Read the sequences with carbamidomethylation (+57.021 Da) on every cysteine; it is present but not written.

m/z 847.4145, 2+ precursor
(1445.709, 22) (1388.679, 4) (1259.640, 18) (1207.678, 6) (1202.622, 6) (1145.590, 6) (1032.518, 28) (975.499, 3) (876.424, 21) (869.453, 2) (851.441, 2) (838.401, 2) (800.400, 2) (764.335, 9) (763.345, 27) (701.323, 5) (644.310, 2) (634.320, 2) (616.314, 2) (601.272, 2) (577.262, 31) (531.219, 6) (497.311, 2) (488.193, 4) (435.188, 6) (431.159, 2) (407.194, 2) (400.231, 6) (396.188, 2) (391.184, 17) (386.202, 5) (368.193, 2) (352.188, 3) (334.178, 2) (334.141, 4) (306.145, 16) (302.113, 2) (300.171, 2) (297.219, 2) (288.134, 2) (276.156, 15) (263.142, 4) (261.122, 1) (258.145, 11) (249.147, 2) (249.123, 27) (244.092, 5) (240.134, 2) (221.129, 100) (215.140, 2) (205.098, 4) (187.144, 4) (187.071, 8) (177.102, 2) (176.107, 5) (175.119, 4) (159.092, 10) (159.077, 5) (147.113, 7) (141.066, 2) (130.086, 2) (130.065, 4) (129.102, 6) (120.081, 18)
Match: TFGEGGLGVLWWDEK - 99%
Mods: none; Elemental formula: C80H112N18O23; Precursor mass error: -0.2 ppm; Explained intensity: 85%; Cleavages seen: 13 of 14; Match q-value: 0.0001; Protein match: DUF481 domain-containing protein (MXAN_6090, Q1CZE8); Position in protein: 195-209; Species: Myxococcus xanthus
Marked peaks:
(1445.709, 22) [y13] (1388.679, 4) [y12] (1259.640, 18) [y11] (1207.678, 6) [?] (1202.622, 6) [y10] (1145.590, 6) [y9] (1032.518, 28) [y8] (975.499, 3) [y7] (876.424, 21) [y6] (869.453, 2) [?] (851.441, 2) [?] (838.401, 2) [parent-H2O++] (800.400, 2) [b9-H2O] (764.335, 9) [?] (763.345, 27) [y5] (701.323, 5) [b8-H2O] (644.310, 2) [b7-H2O] (634.320, 2) [?] (616.314, 2) [?] (601.272, 2) [?] (577.262, 31) [y4] (531.219, 6) [b6-H2O] (497.311, 2) [?] (488.193, 4) [WWD internal] (435.188, 6) [b4] (431.159, 2) [WDE internal] (407.194, 2) [a4] (400.231, 6) [?] (396.188, 2) [?] (391.184, 17) [y3] (386.202, 5) [?] (368.193, 2) [?] (352.188, 3) [?] (334.178, 2) [?] (334.141, 4) [FGE internal] (306.145, 16) [b3] (302.113, 2) [WD internal] (300.171, 2) [LW internal] (297.219, 2) [?] (288.134, 2) [b3-H2O] (276.156, 15) [y2] (263.142, 4) [?] (261.122, 1) [?] (258.145, 11) [y2-H2O] (249.147, 2) [?] (249.123, 27) [b2] (244.092, 5) [GEG internal] (240.134, 2) [?] (221.129, 100) [a2] (215.140, 2) [?] (205.098, 4) [FG internal] (187.144, 4) [?] (187.071, 8) [GE internal] (177.102, 2) [FG-CO internal] (176.107, 5) [?] (175.119, 4) [?] (159.092, 10) [immonium W] (159.077, 5) [GE-CO internal] (147.113, 7) [y1] (141.066, 2) [?] (130.086, 2) [y1-NH3] (130.065, 4) [?] (129.102, 6) [y1-H2O] (120.081, 18) [immonium F]

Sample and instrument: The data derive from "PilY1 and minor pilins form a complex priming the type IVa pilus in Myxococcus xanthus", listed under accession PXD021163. Source organism: Myxococcus xanthus DK 1622. The sample: strain: DK1622 derivative. Enzymatic digestion was performed using trypsin. The data come from Q Exactive.